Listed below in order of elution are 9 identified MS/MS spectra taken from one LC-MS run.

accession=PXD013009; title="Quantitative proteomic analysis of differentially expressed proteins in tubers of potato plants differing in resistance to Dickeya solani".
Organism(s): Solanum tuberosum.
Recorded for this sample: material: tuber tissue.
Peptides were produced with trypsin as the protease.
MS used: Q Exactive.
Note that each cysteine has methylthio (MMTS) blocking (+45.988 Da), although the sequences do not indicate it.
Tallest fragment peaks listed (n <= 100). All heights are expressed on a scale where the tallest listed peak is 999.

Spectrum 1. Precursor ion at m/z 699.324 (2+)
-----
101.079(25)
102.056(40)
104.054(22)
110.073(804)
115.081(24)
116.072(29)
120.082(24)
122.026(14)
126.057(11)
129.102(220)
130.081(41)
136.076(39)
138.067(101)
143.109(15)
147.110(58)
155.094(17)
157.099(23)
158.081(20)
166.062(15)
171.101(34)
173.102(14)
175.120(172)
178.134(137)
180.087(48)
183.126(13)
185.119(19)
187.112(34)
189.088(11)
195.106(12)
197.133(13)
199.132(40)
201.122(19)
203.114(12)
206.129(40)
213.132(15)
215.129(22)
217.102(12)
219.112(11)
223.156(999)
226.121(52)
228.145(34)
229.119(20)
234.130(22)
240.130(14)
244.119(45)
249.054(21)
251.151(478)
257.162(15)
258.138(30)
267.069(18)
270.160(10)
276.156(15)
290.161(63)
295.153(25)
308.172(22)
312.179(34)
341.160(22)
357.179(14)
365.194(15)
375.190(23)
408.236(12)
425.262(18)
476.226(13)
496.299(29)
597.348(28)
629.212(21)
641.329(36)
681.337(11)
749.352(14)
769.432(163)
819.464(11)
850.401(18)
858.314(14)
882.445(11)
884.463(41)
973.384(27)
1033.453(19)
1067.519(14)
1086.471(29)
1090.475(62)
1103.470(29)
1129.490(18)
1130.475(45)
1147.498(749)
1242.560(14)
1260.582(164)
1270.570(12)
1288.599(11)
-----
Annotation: 175.120 y1 +R; 312.179 y2 +H; 425.262 y3 +L; 496.299 y4 +A; 597.348 y5 +T; 769.432 y7 +AT; 884.463 y8 +D; 1033.453 y9 +C; 1090.475 y10 +G; 1147.498 y11 +G; 1260.582 y12 +I; 251.151 b2 +HI; 308.172 b3 +G; 365.194 b4 +G; 629.212 b6 +CD; 973.384 b10; 1086.471 b11 +L; 295.153 y2-NH3; 408.236 y3-NH3; 1129.490 y11-H2O; 1130.475 y11-NH3; 1242.560 y12-H2O; 290.161 b3-H2O; 223.156 a2; 110.073 Imm-H
First choice: HIGGCDATTALHR - confident, 99%

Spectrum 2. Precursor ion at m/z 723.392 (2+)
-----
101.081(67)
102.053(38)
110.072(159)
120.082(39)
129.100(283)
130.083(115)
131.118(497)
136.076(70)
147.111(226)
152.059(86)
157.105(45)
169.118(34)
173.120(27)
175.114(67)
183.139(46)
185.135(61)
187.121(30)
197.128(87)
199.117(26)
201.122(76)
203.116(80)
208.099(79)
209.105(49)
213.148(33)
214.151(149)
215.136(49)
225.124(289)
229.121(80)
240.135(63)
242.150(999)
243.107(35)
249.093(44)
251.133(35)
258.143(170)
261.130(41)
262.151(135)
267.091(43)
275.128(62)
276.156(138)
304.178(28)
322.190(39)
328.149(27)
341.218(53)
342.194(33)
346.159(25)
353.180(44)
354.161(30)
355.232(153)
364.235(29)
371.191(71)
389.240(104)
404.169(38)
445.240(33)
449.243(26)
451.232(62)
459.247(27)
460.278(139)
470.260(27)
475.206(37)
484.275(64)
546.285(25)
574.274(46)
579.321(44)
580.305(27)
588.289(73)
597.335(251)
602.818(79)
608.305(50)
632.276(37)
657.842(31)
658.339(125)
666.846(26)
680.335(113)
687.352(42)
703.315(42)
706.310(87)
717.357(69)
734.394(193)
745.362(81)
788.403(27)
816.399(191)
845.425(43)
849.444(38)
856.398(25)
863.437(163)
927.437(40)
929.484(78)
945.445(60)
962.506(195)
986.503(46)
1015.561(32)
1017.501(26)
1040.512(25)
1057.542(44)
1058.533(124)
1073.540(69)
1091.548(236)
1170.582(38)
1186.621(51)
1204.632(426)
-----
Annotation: 147.111 y1 +K; 276.156 y2 +E; 389.240 y3 +L; 460.278 y4 +A; 597.335 y5 +H; 734.394 y6 +H; 863.437 y7 +E; 962.506 y8 +V; 1091.548 y9 +E; 1204.632 y10 +L; 602.818 y10++; 666.846 y11++ +Q; 242.150 b2 +IQ; 355.232 b3 +L; 484.275 b4 +E; 849.444 b7 +VEH; 986.503 b8 +H; 1057.542 b9 +A; 258.143 y2-H2O; 579.321 y5-H2O; 580.305 y5-NH3; 845.425 y7-H2O; 1073.540 y9-H2O; 1186.621 y10-H2O; 657.842 y11-H2O++; 658.339 y11-NH3++; 225.124 b2-NH3; 1040.512 b9-NH3; 209.105 internal HA; 346.159 internal HHA; 353.180 internal QLE-H2O; 371.191 internal QLE; 404.169 internal EHH; 451.232 internal HALE; 459.247 internal HHAL; 470.260 internal QLEV; 475.206 internal EHHA; 102.053 Imm-E; 110.072 Imm-H
First choice: IQLEVEHHALEK - confident, 99%

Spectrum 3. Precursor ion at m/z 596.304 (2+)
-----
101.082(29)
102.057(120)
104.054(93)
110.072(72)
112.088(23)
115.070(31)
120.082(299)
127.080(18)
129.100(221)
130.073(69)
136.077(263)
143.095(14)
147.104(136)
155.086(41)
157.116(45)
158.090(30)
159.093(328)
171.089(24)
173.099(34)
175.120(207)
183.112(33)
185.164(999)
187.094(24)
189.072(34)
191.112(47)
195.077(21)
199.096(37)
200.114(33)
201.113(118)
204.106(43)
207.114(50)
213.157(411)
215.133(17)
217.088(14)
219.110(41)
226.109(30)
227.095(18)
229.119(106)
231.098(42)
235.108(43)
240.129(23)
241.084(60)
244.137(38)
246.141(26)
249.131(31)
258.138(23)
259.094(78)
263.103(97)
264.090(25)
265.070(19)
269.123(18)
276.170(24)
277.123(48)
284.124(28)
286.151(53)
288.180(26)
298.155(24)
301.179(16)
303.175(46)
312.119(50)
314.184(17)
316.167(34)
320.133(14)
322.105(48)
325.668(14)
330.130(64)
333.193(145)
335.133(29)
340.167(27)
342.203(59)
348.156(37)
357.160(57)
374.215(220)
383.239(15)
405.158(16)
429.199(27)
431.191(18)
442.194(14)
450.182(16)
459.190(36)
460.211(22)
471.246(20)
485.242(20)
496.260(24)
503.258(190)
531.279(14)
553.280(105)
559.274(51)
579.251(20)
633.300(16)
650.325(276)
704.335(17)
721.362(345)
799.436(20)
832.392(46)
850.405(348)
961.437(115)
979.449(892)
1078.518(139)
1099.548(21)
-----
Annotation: 175.120 y1 +R; 303.175 y2 +Q; 374.215 y3 +A; 503.258 y4 +E; 650.325 y5 +F; 325.668 y5++; 721.362 y6 +A; 850.405 y7 +E; 979.449 y8 +E; 1078.518 y9 +V; 213.157 b2 +IV; 342.203 b3 +E; 471.246 b4 +E; 158.090 y1-NH3; 286.151 y2-NH3; 485.242 y4-H2O; 633.300 y5-NH3; 704.335 y6-NH3; 832.392 y7-H2O; 961.437 y8-H2O; 185.164 a2; 229.119 internal VE; 231.098 internal EE-CO; 241.084 internal EE-H2O; 259.094 internal EE; 312.119 internal EEA-H2O; 330.130 internal EEA; 348.156 internal EAF; 429.199 internal VEEA; 112.088 Imm-R-NH3; 120.082 Imm-F
First choice: IVEEAFEAQR - confident, 99%

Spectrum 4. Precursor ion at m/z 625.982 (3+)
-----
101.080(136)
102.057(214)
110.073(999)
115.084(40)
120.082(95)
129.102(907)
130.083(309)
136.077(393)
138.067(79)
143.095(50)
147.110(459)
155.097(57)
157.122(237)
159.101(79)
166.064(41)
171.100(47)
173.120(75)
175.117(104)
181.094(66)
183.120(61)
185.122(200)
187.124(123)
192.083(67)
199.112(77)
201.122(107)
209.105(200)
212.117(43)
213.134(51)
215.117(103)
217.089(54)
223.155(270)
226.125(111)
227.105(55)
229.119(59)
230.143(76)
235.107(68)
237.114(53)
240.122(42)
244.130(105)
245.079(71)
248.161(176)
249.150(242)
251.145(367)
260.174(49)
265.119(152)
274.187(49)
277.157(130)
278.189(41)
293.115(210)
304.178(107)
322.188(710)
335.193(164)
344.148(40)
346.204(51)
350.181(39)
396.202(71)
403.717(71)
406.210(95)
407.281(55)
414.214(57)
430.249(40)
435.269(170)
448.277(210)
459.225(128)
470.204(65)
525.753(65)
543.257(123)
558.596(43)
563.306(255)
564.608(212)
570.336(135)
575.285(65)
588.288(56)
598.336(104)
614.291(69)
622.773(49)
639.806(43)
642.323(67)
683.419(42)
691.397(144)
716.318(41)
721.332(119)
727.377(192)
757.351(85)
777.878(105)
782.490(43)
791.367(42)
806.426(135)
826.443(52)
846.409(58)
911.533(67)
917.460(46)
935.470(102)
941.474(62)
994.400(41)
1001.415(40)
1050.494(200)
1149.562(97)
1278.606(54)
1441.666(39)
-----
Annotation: 248.161 y2 +TK; 335.193 y3 +S; 448.277 y4 +L; 563.306 y5 +D; 691.397 y6 +K; 346.204 y6++; 806.426 y7 +D; 403.717 y7++; 935.470 y8 +E; 1050.494 y9 +D; 525.753 y9++; 1149.562 y10 +V; 575.285 y10++; 1278.606 y11 +E; 639.806 y11++; 1441.666 y12 +Y; 721.332 y12++; 777.878 y13++ +L; 846.409 y14++ +H; 564.608 y14+++; 588.288 y15+++ +A; 322.188 b3 +LAH; 435.269 b4 +L; 598.336 b5 +Y; 727.377 b6 +E; 826.443 b7 +V; 941.474 b8 +D; 129.102 y1-H2O; 917.460 y8-H2O; 304.178 b3-H2O; 570.336 a5; 344.148 internal EVD; 414.214 internal HLY; 543.257 internal HLYE; 110.073 Imm-H; 136.077 Imm-Y
First choice: LAHLYEVDEDKDLSTK - confident, 99%

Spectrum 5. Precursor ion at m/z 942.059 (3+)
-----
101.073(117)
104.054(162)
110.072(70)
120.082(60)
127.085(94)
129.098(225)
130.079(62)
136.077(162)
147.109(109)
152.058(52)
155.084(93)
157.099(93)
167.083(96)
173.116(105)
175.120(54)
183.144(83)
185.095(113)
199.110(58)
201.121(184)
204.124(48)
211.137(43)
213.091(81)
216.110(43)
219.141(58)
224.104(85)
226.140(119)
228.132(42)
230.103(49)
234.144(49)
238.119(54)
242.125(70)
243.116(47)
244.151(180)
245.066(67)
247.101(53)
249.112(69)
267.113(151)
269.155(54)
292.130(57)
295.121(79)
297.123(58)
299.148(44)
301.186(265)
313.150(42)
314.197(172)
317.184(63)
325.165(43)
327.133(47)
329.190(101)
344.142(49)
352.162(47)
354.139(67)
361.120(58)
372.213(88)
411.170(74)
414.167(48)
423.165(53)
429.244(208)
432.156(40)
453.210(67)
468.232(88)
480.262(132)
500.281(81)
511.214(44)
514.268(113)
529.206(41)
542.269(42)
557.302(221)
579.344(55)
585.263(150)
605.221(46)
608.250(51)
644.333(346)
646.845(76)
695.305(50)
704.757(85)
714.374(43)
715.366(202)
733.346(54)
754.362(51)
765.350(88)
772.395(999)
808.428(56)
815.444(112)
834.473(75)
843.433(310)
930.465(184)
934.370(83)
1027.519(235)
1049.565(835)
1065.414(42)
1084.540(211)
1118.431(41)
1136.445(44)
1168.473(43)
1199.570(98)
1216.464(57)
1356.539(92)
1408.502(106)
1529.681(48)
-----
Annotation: 301.186 y3 +GPK; 429.244 y5 +GA; 500.281 y6 +A; 557.302 y7 +G; 644.333 y8 +S; 715.366 y9 +A; 772.395 y10 +G; 843.433 y11 +A; 930.465 y12 +S; 1027.519 y13 +P; 514.268 y13++; 1084.540 y14 +G; 1199.570 y15 +D; 423.165 b3 +MYQ; 608.250 b6 +GGA; 934.370 b10; 1065.414 b11 +M; 1136.445 b12 +A; 1118.431 b12-H2O; 267.113 a2; 313.150 internal GPSA; 361.120 internal GGMD; 529.206 internal PDMAGG; 104.054 Imm-M; 136.077 Imm-Y
First choice: MYQGGAGGPDMAGGMDEDGPSAGASGAGAGPK - confident, 99%

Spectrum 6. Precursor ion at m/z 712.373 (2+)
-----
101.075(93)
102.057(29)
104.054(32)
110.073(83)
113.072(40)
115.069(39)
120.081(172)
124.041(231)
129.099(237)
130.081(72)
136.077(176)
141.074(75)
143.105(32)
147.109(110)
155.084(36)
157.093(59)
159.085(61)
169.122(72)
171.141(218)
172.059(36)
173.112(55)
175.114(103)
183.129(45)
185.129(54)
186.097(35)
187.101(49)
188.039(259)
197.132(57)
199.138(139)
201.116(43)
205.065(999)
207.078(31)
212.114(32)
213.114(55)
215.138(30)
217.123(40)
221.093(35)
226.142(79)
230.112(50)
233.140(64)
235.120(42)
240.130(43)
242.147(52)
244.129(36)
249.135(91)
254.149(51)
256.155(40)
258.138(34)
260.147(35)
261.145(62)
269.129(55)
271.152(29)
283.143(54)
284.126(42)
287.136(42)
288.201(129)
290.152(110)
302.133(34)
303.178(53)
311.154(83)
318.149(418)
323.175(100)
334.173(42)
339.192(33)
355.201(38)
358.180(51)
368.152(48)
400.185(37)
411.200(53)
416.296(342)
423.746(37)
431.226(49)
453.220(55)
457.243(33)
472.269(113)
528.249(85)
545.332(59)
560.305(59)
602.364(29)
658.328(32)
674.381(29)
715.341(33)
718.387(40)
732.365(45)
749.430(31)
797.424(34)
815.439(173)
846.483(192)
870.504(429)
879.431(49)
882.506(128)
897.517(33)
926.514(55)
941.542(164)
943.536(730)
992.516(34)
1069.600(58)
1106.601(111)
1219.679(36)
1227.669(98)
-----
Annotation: 416.296 y3 +IRK; 602.364 y5 +AD; 749.430 y6 +F; 846.483 y7 +P; 423.746 y7++; 943.536 y8 +P; 472.269 y8++; 1106.601 y9 +Y; 1219.679 y10 +I; 205.065 b2 +GM(ox); 318.149 b3 +I; 926.514 y8-NH3; 254.149 b3-CH4SO; 290.152 a3; 528.249 internal PPFAD; 104.054 Imm-M; 120.081 Imm-F; 136.077 Imm-Y
First choice: GM(ox)IYPPFADIRK - confident, 99%

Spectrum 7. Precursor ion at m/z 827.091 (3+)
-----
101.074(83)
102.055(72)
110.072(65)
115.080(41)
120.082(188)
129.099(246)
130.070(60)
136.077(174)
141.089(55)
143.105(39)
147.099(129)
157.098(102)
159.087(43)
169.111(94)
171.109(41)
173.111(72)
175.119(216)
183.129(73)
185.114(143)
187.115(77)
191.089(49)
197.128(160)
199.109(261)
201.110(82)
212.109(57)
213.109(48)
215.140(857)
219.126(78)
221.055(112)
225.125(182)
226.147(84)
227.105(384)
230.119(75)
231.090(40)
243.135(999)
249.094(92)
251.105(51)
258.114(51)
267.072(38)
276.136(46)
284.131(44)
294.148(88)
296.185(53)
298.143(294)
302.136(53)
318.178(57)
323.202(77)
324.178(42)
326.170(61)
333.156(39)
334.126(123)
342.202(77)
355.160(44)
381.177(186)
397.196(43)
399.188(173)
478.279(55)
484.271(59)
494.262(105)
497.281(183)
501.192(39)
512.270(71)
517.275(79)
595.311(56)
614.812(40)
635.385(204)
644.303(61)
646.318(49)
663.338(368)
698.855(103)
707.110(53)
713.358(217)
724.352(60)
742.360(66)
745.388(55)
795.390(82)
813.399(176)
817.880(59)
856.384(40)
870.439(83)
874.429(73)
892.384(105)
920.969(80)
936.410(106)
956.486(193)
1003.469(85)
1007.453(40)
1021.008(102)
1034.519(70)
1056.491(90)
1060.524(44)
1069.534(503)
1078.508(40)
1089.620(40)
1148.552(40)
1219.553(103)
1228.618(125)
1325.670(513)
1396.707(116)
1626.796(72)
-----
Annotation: 175.119 y1 +R; 517.275 y4 +NVE; 646.318 y5 +E; 745.388 y6 +V; 874.429 y7 +E; 1003.469 y8 +E; 1228.618 y10 +PK; 614.812 y10++; 1325.670 y11 +P; 663.338 y11++; 1396.707 y12 +A; 698.855 y12++; 1626.796 y14 +TE; 870.439 y15++ +I; 920.969 y16++ +T; 956.486 y17++ +A; 1021.008 y18++ +E; 1069.534 y19++ +P; 713.358 y19+++; 243.135 b2 +EL; 342.202 b3 +V; 1060.524 y19-H2O++; 225.125 b2-H2O; 102.055 a1; 215.140 a2; 197.128 internal VP; 199.109 internal PE-CO; 227.105 internal PE; 302.136 internal EAT; 326.170 internal VPE; 399.188 internal PEAT; 512.270 internal PEATI
First choice: ELVPEATITEAPPKEEVENVER - confident, 99%

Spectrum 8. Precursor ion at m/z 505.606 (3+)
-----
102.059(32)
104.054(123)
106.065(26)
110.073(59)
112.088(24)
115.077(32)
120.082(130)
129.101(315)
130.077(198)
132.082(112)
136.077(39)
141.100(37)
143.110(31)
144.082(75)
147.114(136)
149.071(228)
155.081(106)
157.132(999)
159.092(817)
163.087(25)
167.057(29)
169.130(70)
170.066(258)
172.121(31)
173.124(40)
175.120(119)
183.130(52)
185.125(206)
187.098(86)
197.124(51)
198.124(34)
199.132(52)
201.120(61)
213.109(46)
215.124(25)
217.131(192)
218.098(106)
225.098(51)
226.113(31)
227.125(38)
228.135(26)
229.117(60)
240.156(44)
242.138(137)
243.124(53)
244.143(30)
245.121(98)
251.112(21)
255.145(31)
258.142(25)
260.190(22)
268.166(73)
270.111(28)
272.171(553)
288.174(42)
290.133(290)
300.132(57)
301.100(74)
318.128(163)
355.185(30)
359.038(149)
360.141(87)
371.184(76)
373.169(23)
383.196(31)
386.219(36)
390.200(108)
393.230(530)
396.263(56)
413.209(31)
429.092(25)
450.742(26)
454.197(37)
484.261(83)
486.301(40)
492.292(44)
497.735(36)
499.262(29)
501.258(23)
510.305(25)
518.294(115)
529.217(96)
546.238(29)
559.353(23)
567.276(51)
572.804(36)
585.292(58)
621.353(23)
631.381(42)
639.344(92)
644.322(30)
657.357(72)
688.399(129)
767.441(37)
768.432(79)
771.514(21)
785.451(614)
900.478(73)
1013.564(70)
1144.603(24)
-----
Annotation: 147.114 y1 +K; 390.200 y3 +NE; 518.294 y4 +K; 631.381 y5 +I; 688.399 y6 +G; 785.451 y7 +P; 393.230 y7++; 900.478 y8 +D; 450.742 y8++; 1013.564 y9 +L; 1144.603 y10 +M; 572.804 y10++; 129.101 y1-H2O; 258.142 y2-H2O; 373.169 y3-NH3; 767.441 y7-H2O; 768.432 y7-NH3; 157.132 a2; 155.081 internal PG; 229.117 internal LD; 268.166 internal PGI; 270.111 internal DPG; 290.133 internal WM-CO; 318.128 internal WM; 396.263 internal PGIK; 510.305 internal PGIKN; 546.238 internal WMLD; 639.344 internal PGIKNE; 104.054 Imm-M; 159.092 Imm-W
First choice: AIWMLDPGIKNEK - confident, 99%

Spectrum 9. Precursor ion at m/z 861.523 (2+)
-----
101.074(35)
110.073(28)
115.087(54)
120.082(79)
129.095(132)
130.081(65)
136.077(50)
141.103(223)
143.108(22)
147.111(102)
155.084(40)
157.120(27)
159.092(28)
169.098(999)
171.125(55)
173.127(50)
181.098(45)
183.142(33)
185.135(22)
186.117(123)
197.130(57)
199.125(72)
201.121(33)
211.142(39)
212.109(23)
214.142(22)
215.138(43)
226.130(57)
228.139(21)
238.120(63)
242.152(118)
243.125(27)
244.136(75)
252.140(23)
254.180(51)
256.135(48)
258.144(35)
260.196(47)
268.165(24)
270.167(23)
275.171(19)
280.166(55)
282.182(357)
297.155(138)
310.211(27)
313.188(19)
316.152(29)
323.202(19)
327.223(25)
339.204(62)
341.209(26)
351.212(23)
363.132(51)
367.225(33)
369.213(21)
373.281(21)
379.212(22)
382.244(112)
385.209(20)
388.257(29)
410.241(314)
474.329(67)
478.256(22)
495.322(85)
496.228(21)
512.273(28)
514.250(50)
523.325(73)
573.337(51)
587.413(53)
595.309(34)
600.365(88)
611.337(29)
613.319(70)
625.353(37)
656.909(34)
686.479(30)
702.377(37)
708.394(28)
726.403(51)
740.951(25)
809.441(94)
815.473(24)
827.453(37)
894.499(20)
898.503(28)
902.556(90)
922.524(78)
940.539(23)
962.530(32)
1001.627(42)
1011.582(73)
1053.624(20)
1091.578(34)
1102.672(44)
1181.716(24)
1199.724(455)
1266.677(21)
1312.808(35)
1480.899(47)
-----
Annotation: 147.111 y1 +K; 260.196 y2 +L; 373.281 y3 +L; 474.329 y4 +T; 587.413 y5 +L; 686.479 y6 +V; 902.556 y8 +SE; 1001.627 y9 +V; 1102.672 y10 +T; 1199.724 y11 +P; 600.365 y11++; 1312.808 y12 +L; 656.909 y12++; 1480.899 y14 +PA; 740.951 y14++; 242.152 b3 +GAI; 339.204 b4 +P; 410.241 b5 +A; 523.325 b6 +L; 1181.716 y11-H2O; 382.244 a5; 282.182 internal AIP; 316.152 internal VSE; 385.209 internal PTVS; 514.250 internal PTVSE; 613.319 internal PTVSEV
First choice: GAIPALPTVSEVLTLLK - confident, 99%